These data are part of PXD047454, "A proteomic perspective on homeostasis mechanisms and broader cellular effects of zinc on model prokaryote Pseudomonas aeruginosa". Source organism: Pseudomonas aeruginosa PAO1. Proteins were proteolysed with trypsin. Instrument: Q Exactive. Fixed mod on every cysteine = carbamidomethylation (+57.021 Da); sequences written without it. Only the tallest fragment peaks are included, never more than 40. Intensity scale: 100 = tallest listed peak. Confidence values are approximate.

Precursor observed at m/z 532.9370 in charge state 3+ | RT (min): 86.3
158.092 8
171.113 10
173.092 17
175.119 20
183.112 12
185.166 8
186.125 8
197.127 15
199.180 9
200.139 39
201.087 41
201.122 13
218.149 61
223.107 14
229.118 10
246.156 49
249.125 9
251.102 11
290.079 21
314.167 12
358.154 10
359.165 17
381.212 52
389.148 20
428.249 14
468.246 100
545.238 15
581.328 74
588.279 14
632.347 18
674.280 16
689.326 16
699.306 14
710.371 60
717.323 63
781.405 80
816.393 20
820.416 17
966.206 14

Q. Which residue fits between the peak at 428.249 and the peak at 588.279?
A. The match is cysteine (C) with carbamidomethylation: gap 160.030, residue mass 160.031.

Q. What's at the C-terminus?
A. K, lysine.

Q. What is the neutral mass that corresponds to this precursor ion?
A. The calculation (m/z − 1.00728) × 3 returns 1595.789 Da.

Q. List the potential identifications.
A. AKVECEVAEISYAK, confident, 99%

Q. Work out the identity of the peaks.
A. 218.149 y2; 381.212 y3; 468.246 y4; 581.328 y5; 710.371 y6; 781.405 y7; 200.139 b2; 428.249 b4; 588.279 b5; 717.323 b6; 359.165 b6^2+; 816.393 b7; 201.122 y2-NH3; 183.112 b2-NH3; 699.306 b6-H2O; 689.326 a6; 171.113 internal-VA; 173.092 internal-AE-CO; 201.087 internal-AE; 223.107 internal-SY-CO; 229.118 internal-VE; 251.102 internal-SY; 290.079 internal-EC; 389.148 internal-VEC

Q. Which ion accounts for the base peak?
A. The ion at m/z 468.246 is y4, corresponding to the last 4 residues (SYAK), charge 1+.